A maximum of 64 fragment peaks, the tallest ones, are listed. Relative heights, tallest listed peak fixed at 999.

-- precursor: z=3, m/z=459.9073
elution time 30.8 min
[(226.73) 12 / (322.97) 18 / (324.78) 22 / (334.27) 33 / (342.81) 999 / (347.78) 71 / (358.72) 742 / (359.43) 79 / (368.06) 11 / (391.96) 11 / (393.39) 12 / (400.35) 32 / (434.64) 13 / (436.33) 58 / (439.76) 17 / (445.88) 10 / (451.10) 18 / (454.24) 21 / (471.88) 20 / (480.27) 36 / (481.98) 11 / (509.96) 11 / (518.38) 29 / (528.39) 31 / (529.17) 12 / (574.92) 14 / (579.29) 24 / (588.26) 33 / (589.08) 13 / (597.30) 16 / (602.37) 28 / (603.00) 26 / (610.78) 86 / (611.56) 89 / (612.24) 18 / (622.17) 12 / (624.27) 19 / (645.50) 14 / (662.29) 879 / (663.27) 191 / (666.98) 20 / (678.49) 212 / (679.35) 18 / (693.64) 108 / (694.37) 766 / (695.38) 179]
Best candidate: [+229.1629]-LHVDPENFR and a sodium ion in place of a proton (+21.982 Da), position not fixed by the fragments
Estimated confidence: probable
Measured neutral mass: 1376.700 Da
Peak identities:
342.81 → y5++
347.78 → b4++
400.35 → y6++
436.33 → y3
471.88 → b6++
480.27 → b2
518.38 → y8++
579.29 → b3
602.37 → b8++
694.37 → b4
695.38 → b4 isotope

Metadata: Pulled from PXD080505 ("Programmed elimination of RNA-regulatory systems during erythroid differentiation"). Species listed for the study: Homo sapiens and Mus musculus. Conditions of this sample: material: sorted blood reticulocytes; method: TMT multiplexed, SPS-MS3 with FAIMS; fraction: BPRP fraction 04. Protease used: trypsin. Precursors were fragmented using CID. Low-resolution MS/MS; allow 0.5 m/z on fragment masses.